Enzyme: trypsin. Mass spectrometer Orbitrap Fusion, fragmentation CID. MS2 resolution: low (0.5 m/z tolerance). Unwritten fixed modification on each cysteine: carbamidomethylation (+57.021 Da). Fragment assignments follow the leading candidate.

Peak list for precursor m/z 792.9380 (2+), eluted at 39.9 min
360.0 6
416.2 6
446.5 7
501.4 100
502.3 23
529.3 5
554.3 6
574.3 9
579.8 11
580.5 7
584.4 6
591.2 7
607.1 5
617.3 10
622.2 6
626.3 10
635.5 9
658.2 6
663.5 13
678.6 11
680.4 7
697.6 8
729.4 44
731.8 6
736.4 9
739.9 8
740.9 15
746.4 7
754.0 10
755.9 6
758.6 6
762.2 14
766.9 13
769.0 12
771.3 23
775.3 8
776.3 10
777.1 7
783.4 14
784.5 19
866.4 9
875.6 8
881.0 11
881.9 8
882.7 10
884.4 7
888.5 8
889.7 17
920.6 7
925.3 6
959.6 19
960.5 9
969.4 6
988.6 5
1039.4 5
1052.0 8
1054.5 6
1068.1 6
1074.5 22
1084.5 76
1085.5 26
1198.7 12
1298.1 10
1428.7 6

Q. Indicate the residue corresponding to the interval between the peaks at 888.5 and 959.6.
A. The peaks are 71.1 apart, matching alanine (A) with residue mass 71.0.

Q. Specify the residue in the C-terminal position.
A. The residue is arginine (R).

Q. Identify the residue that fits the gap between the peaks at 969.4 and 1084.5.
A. Peak-to-peak difference 115.1; matches aspartate (D), residue mass 115.0.

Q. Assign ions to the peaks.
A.
501.4  y5
416.2  y8++
888.5  y9
959.6  y10
1074.5  y11
626.3  b5
697.6  b6
882.7  b8
969.4  b9
1084.5  b10
1198.7  b12
663.5  y13-H2O++
680.4  b6-NH3
736.4  b7-H2O or y14++
502.3  y5 isotope
960.5  y10 isotope
1085.5  b10 isotope

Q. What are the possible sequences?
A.
  LQLRDAGQSDGGVLR: 99%

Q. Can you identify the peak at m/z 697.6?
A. The signal at m/z 697.6 is annotated b6: the first 6 residues (LQLRDA), charge 1+.